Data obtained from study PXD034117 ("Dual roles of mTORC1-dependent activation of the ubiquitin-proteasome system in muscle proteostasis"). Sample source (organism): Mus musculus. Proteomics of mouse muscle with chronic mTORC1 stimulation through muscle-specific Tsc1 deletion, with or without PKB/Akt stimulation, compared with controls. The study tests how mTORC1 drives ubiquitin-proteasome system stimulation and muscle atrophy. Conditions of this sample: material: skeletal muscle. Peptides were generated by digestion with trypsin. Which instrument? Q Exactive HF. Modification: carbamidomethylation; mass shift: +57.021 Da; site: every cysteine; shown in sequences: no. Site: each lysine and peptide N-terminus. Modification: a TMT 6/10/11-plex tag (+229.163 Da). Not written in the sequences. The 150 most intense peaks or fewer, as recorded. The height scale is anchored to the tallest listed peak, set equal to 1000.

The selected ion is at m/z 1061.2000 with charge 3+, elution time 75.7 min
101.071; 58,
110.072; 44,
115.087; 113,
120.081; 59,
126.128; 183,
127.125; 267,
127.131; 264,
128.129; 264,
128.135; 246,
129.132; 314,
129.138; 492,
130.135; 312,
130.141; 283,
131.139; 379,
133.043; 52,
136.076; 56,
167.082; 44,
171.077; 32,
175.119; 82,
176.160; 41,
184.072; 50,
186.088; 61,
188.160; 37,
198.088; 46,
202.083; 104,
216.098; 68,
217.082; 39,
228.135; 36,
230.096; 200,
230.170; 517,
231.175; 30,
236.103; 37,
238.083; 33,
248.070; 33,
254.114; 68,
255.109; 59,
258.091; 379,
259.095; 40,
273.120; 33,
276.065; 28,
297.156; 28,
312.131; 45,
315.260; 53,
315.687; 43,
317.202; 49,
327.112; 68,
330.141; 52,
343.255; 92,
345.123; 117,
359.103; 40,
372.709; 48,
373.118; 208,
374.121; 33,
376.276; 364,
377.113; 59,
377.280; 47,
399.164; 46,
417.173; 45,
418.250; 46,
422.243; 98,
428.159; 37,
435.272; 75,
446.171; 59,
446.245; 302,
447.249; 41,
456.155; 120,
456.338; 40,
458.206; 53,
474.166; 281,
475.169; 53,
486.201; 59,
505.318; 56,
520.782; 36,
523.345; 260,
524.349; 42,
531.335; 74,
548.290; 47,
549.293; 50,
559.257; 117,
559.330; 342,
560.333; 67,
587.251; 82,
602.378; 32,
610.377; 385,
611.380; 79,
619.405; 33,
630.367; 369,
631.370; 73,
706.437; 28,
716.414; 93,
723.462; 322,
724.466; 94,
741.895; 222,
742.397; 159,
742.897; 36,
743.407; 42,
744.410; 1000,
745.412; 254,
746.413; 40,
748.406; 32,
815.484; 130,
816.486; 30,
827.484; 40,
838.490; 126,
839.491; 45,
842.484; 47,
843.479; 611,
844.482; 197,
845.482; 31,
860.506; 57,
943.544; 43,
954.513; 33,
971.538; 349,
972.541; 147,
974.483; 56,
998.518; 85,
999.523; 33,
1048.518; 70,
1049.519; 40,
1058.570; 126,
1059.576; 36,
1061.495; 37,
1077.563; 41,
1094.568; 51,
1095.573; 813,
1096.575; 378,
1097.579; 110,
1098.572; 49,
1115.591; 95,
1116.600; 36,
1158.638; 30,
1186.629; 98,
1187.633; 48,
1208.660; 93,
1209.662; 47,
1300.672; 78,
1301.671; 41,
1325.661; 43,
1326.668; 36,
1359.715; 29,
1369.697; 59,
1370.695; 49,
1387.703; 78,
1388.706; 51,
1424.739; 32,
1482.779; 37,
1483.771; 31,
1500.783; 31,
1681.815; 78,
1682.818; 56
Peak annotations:
ion	m/z
y(1)	376.276
y(2)	523.345
y(3)	610.377
y(4)	723.462
y(5)	838.490
y(6)	998.518
y(7)	1095.573
y(7)^2	548.290
y(8)	1208.660
y(10)	1424.739
y(12)	1681.815
b(1)	317.202
b(2)	446.245
b(3)	559.330
b(4)	630.367
b(5)	744.410
b(6)	843.479
b(7)	971.538
b(8)	1058.570
b(9)	1115.591
b(10)	1186.629
b(11)	1300.672
b(12)	1387.703
b(13)	1500.783
y(4)-17	706.437
y(7)-18	1077.563
b(7)-17	954.513
b(12)-18	1369.697
b(13)-18	1482.779
a(2)	418.250
a(3)	531.335
a(5)	716.414
a(6)	815.484
a(7)	943.544
a(10)	1158.638
a(12)	1359.715
internal-NS-18	184.072
internal-AN	186.088
internal-QS-18	198.088
internal-NS	202.083
internal-QS	216.098
internal-SE	217.082
internal-VQ	228.135
internal-PC-28	230.096
internal-CS	248.070
internal-QSG-18	255.109
internal-PC	258.091
internal-QSG	273.120
internal-CD	276.065
internal-PCS-18	327.112
internal-SGAN	330.141
internal-PCS	345.123
internal-CSE-18	359.103
internal-PCD	373.118
internal-CSE	377.113
internal-SLPC	458.206
internal-PCSE	474.166
internal-LPCD	486.201
internal-PCSEL	587.251
Q immonium	101.071
F immonium	120.081
C(cam) immonium	133.043
whole tag	230.170
reporter	126.128
reporter	127.125
reporter	127.131
reporter	128.129
reporter	128.135
reporter	129.132
reporter	129.138
reporter	130.135
reporter	130.141
reporter	131.139
whole tag isotope	231.175
internal-PC isotope	259.095
internal-PCD isotope	374.121
y(1) isotope	377.280
b(2) isotope	447.249
internal-PCSE isotope	475.169
y(2) isotope	524.349
b(3) isotope	560.333
y(3) isotope	611.380
b(4) isotope	631.370
y(4) isotope	724.466
b(5) isotope	745.412
b(5) 2nd isotope	746.413
a(6) isotope	816.486
y(5) isotope	839.491
b(6) isotope	844.482
b(6) 2nd isotope	845.482
b(7) isotope	972.541
y(6) isotope	999.523
b(8) isotope	1059.576
y(7) isotope	1096.575
y(7) 2nd isotope	1097.579
b(9) isotope	1116.600
b(10) isotope	1187.633
y(8) isotope	1209.662
b(11) isotope	1301.671
b(12)-18 isotope	1370.695
b(12) isotope	1388.706
b(13)-18 isotope	1483.771
y(12) isotope	1682.818
Call: SEIANVQSGANSLPCSELPCDLSFK [90%]
PTMs: only the fixed ones; Formula: C130[13C]8H223N33[15N]2O46S2; Theoretical neutral mass: 3180.5837 Da; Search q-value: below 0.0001; Species: Mus musculus; Precursor neutral mass: 3180.578 Da; Order not shown by the fragments: P14-C15, S16-E17